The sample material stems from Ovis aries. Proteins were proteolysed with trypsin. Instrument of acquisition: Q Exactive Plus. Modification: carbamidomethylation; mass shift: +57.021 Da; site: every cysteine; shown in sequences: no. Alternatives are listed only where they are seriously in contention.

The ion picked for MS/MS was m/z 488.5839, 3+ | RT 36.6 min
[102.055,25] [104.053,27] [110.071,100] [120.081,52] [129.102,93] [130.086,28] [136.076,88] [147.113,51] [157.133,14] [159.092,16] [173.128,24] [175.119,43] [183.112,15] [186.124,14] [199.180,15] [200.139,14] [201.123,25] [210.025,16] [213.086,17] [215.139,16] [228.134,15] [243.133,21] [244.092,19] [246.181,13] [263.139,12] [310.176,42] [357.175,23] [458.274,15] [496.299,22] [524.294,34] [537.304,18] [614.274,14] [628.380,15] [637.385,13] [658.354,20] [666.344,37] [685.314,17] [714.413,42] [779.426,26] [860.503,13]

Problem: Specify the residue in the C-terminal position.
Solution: Lysine, K.

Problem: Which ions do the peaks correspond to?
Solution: y1 (147.113) | y2 (310.176) | y4 (537.304) | y5 (666.344) | y6 (779.426) | b2 (186.124) | b6 (614.274) | b7 (685.314) | y1-H2O (129.102) | y1-NH3 (130.086) | internal LEN (357.175) | E immonium (102.055) | Y immonium (136.076)

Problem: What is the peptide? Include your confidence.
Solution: GKSPDEALENIYK
Confidence: secure, 99%